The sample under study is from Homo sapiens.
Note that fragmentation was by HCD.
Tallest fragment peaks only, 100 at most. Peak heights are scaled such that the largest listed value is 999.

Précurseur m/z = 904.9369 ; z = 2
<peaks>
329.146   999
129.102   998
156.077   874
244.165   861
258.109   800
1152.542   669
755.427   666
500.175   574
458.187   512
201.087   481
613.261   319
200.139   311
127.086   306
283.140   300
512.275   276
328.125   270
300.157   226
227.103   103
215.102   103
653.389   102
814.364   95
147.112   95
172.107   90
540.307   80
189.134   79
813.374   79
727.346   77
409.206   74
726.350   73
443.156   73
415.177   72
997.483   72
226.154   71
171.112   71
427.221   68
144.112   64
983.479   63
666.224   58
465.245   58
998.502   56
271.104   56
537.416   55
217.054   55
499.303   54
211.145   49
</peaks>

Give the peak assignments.
156.08 -> y1 | 271.10 -> y2 | 328.13 -> y3 | 443.16 -> y4 | 500.18 -> y5 | 613.26 -> y6 | 726.35 -> y7 | 813.37 -> y8 | 1152.54 -> y11 | 258.11 -> b2 | 329.15 -> b3 | 458.19 -> b4 | 171.11 -> internal-VA | 200.14 -> internal-AK | 201.09 -> internal-AE | 226.15 -> internal-KP | 227.10 -> internal-PE | 300.16 -> internal-VAE | 427.22 -> internal-PELS | 540.31 -> internal-PELSL | 653.39 -> internal-PELSLL

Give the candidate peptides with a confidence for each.
(carb)-DVAEAKPELSLLGDGDH
Confidence: confident, 99%
Could also be: none

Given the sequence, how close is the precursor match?
m/z calculated: 904.9367. Resulting error: +0.2 ppm.

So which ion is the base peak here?
m/z 329.146, ion b3, the first 3 residues (DVA), charge 1+.

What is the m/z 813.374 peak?
The peak at m/z 813.374 is assigned to y8, which represents the last 8 residues (SLLGDGDH), charge 1+.